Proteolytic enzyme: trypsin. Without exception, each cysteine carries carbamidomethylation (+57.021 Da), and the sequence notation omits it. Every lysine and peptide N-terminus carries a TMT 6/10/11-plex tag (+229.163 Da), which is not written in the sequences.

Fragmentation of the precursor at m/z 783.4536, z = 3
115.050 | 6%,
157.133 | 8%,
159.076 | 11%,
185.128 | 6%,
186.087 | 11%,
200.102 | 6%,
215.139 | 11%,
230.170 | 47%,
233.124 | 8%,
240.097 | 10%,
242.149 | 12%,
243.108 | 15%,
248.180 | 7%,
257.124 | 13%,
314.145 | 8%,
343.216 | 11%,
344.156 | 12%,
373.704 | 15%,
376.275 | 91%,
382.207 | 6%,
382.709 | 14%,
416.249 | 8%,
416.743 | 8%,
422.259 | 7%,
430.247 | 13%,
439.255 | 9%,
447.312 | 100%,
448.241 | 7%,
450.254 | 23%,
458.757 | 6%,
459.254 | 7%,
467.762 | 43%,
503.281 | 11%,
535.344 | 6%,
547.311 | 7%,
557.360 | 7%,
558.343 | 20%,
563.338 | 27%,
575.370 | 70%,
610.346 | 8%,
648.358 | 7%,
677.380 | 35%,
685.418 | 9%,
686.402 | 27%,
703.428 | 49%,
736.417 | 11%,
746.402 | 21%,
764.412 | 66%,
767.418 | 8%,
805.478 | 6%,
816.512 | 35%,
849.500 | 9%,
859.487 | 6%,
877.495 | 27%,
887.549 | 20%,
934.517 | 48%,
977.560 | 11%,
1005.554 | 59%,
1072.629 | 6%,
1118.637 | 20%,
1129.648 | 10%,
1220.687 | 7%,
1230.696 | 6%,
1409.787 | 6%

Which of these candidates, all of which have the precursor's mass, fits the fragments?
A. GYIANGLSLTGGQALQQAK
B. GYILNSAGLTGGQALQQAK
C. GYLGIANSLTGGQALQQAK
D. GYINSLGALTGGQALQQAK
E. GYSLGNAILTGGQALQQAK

D
Tally of matched b and y ions: 13 for A, 15 for B, 13 for C, 18 for D and 12 for E.

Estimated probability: 90%
Fragment assignments:
internal-GG 115.050
internal-AL-CO 157.133
internal-TG 159.076
internal-AL 185.128
internal-GQ 186.087
internal-QA 200.102
internal-LT 215.139
intact tag 230.170
internal-LQ 242.149
internal-GGQ 243.108
internal-QQ 257.124
internal-GGQA 314.145
internal-TGGQ 344.156
y1 376.275
a2 422.259
y2 447.312
b2 450.254
a3 535.344
y3-H2O 557.360
y3-NH3 558.343
b3 563.338
y3 575.370
b4 677.380
y4-H2O 685.418
y4-NH3 686.402
y4 703.428
y13++ 736.417
b5-H2O 746.402
b5 764.412
y5 816.512
a6 849.500
b6-H2O 859.487
b6 877.495
y6 887.549
b7 934.517
a8 977.560
b8 1005.554
y8 1072.629
b9 1118.637
y9 1129.648
y10 1230.696